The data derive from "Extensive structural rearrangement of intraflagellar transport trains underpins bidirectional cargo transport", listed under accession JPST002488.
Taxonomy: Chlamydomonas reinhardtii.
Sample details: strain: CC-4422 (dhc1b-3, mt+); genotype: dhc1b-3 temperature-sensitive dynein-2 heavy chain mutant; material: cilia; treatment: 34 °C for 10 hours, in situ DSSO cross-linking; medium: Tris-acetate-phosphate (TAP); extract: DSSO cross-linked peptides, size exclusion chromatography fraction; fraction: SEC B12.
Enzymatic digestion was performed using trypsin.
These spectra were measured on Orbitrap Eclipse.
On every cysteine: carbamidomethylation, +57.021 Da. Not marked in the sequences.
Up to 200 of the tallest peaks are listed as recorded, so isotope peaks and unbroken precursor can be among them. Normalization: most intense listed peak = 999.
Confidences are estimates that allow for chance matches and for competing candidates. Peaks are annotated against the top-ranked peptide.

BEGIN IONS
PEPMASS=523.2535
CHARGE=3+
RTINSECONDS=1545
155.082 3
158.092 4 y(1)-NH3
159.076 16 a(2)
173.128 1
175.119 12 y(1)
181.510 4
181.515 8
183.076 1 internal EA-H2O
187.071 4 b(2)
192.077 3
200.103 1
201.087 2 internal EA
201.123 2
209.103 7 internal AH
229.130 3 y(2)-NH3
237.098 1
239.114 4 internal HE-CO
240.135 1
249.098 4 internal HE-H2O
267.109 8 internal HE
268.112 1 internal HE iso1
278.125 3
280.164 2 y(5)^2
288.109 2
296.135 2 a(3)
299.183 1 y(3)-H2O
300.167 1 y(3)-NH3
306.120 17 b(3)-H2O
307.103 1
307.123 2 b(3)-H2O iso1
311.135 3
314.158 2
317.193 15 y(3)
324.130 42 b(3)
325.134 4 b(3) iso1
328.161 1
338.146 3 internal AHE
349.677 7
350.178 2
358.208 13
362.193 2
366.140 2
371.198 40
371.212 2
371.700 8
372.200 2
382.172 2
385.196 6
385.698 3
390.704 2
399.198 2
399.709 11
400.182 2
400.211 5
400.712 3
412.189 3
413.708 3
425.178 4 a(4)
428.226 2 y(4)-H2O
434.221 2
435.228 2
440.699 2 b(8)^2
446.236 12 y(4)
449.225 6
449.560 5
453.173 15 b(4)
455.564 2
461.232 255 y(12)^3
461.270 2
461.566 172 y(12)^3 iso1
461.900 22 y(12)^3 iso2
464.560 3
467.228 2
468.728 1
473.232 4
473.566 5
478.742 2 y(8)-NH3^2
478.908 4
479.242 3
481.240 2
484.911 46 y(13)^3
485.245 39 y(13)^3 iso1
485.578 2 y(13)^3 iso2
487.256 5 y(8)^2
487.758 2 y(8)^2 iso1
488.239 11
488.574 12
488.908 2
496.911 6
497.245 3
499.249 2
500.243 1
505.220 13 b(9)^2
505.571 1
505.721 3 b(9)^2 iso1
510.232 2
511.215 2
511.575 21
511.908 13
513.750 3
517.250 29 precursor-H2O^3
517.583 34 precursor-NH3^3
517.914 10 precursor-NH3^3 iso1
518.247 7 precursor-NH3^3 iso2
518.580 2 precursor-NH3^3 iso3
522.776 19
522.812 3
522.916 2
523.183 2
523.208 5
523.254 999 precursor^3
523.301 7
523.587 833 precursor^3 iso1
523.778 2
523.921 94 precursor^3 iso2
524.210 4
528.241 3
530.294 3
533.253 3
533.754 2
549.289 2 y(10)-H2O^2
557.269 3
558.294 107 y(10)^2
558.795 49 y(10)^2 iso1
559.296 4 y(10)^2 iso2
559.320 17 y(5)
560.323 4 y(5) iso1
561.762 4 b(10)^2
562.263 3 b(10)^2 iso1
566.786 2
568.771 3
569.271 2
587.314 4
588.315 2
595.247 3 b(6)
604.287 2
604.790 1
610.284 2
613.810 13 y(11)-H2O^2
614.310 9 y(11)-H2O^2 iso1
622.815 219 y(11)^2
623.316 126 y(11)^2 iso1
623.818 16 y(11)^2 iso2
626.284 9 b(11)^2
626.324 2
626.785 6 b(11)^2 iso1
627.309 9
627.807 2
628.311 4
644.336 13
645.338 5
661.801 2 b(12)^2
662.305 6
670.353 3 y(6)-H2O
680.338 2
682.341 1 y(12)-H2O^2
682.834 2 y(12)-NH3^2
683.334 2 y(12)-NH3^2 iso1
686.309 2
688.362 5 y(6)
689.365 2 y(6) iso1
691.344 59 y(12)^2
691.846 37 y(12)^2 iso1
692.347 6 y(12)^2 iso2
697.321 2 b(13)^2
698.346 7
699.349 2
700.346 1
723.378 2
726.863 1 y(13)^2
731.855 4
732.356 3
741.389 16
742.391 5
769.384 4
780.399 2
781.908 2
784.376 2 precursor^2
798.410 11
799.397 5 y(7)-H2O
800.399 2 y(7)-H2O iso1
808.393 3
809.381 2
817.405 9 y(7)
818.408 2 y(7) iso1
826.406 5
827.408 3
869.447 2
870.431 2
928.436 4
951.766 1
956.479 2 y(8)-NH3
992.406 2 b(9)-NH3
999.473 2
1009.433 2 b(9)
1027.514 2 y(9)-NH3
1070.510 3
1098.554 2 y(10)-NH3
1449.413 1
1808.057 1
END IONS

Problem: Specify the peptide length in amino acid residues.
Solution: A total of 14 residues.

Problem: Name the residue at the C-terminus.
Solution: R (arginine).

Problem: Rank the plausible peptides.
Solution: DAHEAAREELEAAR [0.99]
Apparently also in the isolation window: QAQAEVAAGPGGTAPGGK (3+), giving b(2) 200.103, b(3) 328.161, y(4) 358.208, b(4) 399.198, b(5) 528.241, y(6) 530.294, y(7) 587.314, b(6) 627.309, y(8) 644.336, b(7) 698.346, y(9) 741.389, b(8) 769.384, y(10) 798.410, b(9) 826.406, y(11) 869.447